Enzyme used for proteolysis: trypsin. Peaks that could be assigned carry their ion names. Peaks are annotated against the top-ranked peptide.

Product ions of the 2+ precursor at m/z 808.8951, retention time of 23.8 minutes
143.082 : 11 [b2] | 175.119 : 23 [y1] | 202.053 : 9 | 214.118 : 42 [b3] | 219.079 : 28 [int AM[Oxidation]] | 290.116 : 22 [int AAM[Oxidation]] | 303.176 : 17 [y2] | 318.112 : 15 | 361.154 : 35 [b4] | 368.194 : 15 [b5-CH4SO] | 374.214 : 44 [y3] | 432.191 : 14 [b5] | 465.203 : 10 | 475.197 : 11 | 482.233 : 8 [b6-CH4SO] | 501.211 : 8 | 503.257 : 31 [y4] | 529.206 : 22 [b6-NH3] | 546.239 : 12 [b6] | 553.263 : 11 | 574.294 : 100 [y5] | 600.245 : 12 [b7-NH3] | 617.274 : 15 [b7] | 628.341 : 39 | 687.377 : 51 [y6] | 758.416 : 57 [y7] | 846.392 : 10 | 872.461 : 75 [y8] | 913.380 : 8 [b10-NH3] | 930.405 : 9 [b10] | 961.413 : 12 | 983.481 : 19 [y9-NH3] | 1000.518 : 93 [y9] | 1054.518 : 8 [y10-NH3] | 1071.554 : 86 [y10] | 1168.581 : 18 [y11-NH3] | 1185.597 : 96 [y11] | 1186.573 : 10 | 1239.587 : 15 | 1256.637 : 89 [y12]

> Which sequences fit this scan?
AAAM[Oxidation]ANAQNAIAEAQR
Match confidence: confident

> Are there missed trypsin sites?
No site was missed.

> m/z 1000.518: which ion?
The peak at m/z 1000.518 is y9: the last 9 residues (QNAIAEAQR), charge 1+.

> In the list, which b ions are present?
b2, b3, b4, b5, b6, b7 and b10.

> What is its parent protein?
Chromatin-remodeling ATPase INO80 (SMACR_05100, A0A8S8ZRN4), residues 1093 to 1108.